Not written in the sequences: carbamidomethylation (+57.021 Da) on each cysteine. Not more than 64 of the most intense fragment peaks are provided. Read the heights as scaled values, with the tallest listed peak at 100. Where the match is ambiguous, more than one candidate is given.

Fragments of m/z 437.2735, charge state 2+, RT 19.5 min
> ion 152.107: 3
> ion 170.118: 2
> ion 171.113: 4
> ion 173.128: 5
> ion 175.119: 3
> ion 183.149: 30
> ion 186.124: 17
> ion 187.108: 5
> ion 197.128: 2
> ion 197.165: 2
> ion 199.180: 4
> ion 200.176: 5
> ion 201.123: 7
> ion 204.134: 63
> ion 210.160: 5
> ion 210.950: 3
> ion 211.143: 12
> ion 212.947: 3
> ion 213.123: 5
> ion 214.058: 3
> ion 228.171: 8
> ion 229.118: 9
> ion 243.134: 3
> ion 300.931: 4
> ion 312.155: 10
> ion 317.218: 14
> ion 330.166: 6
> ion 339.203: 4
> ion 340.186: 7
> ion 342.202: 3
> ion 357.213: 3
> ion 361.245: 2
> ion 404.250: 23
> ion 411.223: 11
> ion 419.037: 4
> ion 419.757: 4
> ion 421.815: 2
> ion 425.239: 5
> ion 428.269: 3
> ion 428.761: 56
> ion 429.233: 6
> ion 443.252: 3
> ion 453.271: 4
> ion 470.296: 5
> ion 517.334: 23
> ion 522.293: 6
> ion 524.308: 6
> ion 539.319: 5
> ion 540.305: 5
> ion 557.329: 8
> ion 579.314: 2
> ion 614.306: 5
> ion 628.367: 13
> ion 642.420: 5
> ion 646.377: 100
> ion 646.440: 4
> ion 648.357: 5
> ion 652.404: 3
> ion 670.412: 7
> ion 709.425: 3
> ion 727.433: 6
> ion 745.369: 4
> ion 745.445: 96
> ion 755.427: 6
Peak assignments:
y6	646.377
y7	745.445
y2	204.134
p-NH3²⁺	428.761
y5	517.334
y4	404.250
y2-H2O	186.124
y3	317.218
y6-H2O	628.367
b2-NH3	211.143
ELS-H2O internal	312.155
VE internal	229.118
b2	228.171
b5	557.329
LS internal	201.123
b3-NH3	340.186
b6	670.412
ELS internal	330.166
b7	727.433
VELS internal	429.233
a6	642.420
b2-H2O	210.160
y2-NH3	187.108
b5-NH3	540.305
b5-H2O	539.319
LS-CO internal	173.128
a2	200.176
b4	470.296
b4-NH3	453.271
b3-H2O	339.203
IG internal	171.113
b3	357.213
ELSI internal	443.252
b6-H2O	652.404
VEL internal	342.202
EL internal	243.134
b7-H2O	709.425
p-H2O²⁺	428.269
Interpretation: KVELSIGK [99%]
Mods: none
Theoretical neutral mass: 872.5331 Da
Error: -0.8 ppm
Intensity explained: 81%
Precursor neutral mass: 872.532 Da
Residues the ladder does not order: none

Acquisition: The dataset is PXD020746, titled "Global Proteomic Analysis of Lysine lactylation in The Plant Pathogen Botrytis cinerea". Recorded for this sample: organism: Botrytis cinerea; strain: B05.10; material: mycelium; genotype: wild type; medium: YEPD; extract: anti-lactyllysine enriched tryptic peptides. Cleaved with trypsin. Which instrument and fragmentation? Q Exactive HF and HCD.